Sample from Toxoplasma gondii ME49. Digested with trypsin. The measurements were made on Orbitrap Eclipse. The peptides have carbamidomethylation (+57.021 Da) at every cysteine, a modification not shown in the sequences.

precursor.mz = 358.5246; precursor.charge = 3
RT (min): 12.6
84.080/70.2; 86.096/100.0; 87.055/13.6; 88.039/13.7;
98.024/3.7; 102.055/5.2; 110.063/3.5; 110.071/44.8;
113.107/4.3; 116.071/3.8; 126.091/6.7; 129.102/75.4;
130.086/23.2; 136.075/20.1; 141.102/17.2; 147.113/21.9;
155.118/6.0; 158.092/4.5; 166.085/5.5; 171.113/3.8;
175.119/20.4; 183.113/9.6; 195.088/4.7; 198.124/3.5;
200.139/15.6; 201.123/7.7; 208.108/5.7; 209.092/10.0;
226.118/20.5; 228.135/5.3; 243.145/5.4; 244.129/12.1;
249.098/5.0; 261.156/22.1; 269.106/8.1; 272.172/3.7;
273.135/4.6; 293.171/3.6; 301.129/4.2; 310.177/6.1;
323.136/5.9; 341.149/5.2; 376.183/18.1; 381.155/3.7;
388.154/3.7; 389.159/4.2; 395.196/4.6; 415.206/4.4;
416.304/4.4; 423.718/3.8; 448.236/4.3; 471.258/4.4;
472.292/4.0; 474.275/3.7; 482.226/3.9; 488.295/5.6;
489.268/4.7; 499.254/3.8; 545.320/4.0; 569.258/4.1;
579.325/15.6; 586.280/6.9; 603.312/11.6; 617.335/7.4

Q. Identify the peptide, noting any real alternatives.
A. NLDKNIDNK [confident]

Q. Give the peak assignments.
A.
Imm-K-17: 84.08
Imm-L/I: 86.10
a_1: 87.06
Imm-D: 88.04
y_1-18: 129.10
y_1-17: 130.09
y_1: 147.11
a_2: 200.14
b_2: 228.14
y_2-18: 243.15
y_2-17: 244.13
y_2: 261.16
y_3: 376.18
y_7-17^2+: 415.21
y_7^2+: 423.72
b_4: 471.26
y_4: 489.27
y_5-17: 586.28
y_5: 603.31

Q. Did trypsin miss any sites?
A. 1 in total, after K4.